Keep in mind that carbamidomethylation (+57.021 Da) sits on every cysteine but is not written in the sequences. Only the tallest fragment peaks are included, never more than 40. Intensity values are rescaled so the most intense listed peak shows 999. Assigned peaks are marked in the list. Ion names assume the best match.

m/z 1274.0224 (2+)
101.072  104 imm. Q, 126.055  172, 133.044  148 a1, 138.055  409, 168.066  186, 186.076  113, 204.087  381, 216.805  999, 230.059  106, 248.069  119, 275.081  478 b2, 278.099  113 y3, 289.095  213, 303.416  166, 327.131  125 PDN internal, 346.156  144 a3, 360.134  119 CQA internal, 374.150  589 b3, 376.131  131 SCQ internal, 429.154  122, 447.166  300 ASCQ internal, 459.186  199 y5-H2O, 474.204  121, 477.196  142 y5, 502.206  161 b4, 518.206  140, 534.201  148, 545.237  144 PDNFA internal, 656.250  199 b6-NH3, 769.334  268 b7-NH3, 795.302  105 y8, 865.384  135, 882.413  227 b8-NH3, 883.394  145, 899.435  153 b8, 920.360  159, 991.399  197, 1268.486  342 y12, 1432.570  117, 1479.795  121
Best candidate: CNVQNGLLGCYPDNFASCQASGD
Conf.: 0.90
Mods: only the fixed ones | Calculated monoisotopic mass: 2546.0261 Da | Mass error: +1.6 ppm | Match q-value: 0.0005 | Protein match: Mucin-2 (Fcgbp, E9Q9C6) | Position in protein: 431-453 | Organism: Mus musculus | Measured neutral mass: 2546.030 Da

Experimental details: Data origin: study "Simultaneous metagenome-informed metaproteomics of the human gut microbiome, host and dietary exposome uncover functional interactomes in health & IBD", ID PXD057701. Organisms in this study: Homo sapiens and Mus musculus. The proteins had been digested by trypsin. Dissociation method: HCD.